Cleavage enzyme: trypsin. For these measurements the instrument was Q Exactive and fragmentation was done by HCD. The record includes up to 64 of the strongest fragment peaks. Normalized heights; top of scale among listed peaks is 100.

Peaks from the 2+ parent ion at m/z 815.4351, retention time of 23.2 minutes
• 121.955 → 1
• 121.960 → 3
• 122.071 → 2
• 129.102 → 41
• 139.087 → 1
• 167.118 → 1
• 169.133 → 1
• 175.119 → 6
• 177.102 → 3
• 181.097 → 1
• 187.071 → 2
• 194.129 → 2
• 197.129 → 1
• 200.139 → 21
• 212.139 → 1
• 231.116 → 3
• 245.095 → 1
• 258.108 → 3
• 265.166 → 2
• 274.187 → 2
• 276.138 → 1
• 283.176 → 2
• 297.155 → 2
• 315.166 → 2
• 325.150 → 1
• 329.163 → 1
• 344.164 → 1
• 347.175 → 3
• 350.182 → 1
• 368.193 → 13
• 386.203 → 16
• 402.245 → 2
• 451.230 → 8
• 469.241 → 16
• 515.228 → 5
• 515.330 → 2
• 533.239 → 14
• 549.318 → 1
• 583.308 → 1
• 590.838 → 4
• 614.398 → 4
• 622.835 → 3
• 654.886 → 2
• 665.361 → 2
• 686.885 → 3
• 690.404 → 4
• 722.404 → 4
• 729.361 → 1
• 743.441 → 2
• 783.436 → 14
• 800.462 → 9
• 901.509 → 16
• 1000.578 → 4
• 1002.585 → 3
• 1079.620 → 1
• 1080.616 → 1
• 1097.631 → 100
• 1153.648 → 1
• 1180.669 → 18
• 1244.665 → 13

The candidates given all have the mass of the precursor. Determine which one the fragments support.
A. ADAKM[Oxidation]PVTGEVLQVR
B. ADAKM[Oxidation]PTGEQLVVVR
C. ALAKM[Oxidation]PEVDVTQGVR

Best fit: A

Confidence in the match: very strong
Identified fragments: int. PV-CO = 169.133, y1+ = 175.119, b2+ = 187.071, int. PV = 197.129, int. AK = 200.139, int. M[Oxidation]P = 245.095, b3+ = 258.108, y2+ = 274.187, int. KM[Oxidation] = 276.138, int. DAK = 315.166, int. M[Oxidation]PV = 344.164, int. AKM[Oxidation] = 347.175, b4-H2O+ = 368.193, b4+ = 386.203, y3+ = 402.245, b5-CH4SO+ = 469.241, b5-H2O+ = 515.228, y4+ = 515.330, b5+ = 533.239, y10++ = 549.318, int. PVTGEV = 583.308, y11-CH4SO++ = 590.838, y5+ = 614.398, y11++ = 622.835, y12-CH4SO++ = 654.886, b7-CH4SO+ = 665.361, y12++ = 686.885, y13-CH4SO++ = 690.404, y13++ = 722.404, b7+ = 729.361, y6+ = 743.441, y7-NH3+ = 783.436, y7+ = 800.462, y8+ = 901.509, y9+ = 1000.578, y10-H2O+ = 1079.620, y10-H2O+ M+1 = 1080.616, y10+ = 1097.631, y11-CH4SO+ = 1180.669, y11+ = 1244.665